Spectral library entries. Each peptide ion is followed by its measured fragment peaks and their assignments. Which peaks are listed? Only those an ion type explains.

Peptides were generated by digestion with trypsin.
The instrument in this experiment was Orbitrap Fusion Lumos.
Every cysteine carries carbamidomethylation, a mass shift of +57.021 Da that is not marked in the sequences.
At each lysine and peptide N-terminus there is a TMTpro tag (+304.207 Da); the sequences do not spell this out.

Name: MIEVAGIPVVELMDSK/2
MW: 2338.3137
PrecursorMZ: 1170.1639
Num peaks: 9
436.255 27 b1
538.351 67 y2
549.337 41 b2
678.380 44 b3
777.450 29 b4
848.491 52 b5
905.504 94 b6
1018.590 83 b7
1321.735 100 y9
How sure: 0.99

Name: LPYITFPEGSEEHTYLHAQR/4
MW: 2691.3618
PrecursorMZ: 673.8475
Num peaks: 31
110.071 5 H immonium
120.080 36 F immonium
175.118 7 y1
199.107 8 PE-CO internal
227.102 8 PE internal
284.123 5 PEG internal
374.214 14 y3
390.303 9 a1
418.298 90 b1
511.272 24 y4
513.267 6 y8^2+
551.924 14 y14^3+
624.356 16 y5
629.240 6 PEGSEE internal
650.420 13 a3
678.413 100 b3
705.329 9 y12-H2O^2+
714.335 21 y12^2+
769.850 10 y13-H2O^2+
778.856 15 y13^2+
787.419 21 y6
791.497 18 b4
818.377 15 y14-H2O^2+
827.382 65 y14^2+
874.534 27 b5-H2O
888.466 27 y7
892.544 13 b5
900.917 5 y15^2+
1025.525 21 y8
1154.567 11 y9
1427.664 8 y12
How sure: 0.99

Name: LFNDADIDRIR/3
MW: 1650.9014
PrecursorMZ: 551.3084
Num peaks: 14
120.080 18 F immonium
175.118 48 y1
222.655 47 y3^2+
288.202 21 y2
336.710 93 y5^2+
418.297 50 b1
429.742 100 y7^2+
444.303 28 y3
542.302 28 y4-NH3
565.366 24 b2
617.813 19 y10^2+
655.386 22 y5-NH3
794.434 38 b4
980.498 18 b6
How sure: 0.95

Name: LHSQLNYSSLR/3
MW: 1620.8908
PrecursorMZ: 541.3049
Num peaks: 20
110.071 43 H immonium
175.118 36 y1
216.098 13 SQ internal
278.182 47 b2^2+
305.214 26 cleaved tag
312.693 21 b3-H2O^2+
321.698 17 b3^2+
376.722 24 b4-H2O^2+
385.727 32 b4^2+
390.304 20 a1
418.298 100 b1
442.269 15 b5^2+
462.264 24 y4
499.291 17 b6^2+
555.356 28 b2
625.328 29 y5
739.370 57 y6
852.454 40 y7
980.514 20 y8
1067.539 24 y9
How sure: 0.99